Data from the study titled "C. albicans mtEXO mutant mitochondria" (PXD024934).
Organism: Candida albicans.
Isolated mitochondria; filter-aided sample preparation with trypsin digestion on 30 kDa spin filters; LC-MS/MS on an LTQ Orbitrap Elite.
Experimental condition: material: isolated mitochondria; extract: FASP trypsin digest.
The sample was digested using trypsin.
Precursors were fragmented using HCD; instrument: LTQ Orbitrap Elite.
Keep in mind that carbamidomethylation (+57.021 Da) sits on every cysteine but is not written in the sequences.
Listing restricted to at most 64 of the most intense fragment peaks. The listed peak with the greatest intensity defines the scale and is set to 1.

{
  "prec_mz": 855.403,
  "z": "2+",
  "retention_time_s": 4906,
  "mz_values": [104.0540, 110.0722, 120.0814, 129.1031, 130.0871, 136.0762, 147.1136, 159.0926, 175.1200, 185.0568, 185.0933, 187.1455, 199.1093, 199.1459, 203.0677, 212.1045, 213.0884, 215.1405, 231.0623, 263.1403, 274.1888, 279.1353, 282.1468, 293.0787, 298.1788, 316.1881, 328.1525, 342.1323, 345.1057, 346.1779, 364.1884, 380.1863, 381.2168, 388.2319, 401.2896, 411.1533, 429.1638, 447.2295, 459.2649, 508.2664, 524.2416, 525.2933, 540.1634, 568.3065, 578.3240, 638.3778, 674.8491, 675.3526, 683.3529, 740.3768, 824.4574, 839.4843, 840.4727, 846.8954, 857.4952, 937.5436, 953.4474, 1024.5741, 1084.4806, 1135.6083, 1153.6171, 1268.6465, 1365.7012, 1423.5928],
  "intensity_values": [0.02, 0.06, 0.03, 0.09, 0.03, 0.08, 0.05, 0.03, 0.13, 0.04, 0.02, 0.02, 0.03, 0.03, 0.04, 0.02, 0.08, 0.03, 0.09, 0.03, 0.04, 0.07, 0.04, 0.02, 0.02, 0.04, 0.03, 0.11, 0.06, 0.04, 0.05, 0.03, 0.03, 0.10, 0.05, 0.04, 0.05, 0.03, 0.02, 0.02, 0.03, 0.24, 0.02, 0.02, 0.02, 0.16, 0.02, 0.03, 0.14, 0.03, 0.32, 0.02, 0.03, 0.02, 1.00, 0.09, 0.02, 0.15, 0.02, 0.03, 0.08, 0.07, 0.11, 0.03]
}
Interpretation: DDNPDESIWLHNVR
ID confidence: 99%
Chemical formula: C73H108N22O26 | Bond coverage: 12 of 13 | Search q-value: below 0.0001 | Species: Candida albicans
Labelled peaks: imm. H (110.07); imm. W (159.09); y1+ (175.12); int PD-CO (185.09); a2+ (203.07); int NP (212.10); int PD (213.09); b2+ (231.06); y2+ (274.19); int PDE (342.13); b3+ (345.11); y3+ (388.23); int PDES (429.16); y4-NH3+ (508.27); y4+ (525.29); b5-NH3+ (540.16); y9-H2O++ (568.31); y5+ (638.38); y11++ (683.35); y12++ (740.38); y6+ (824.46); precursor-NH3++ (846.90); y7+ (937.54); y8+ (1024.57); y9-H2O+ (1135.61); y9+ (1153.62); y10+ (1268.65); y11+ (1365.70)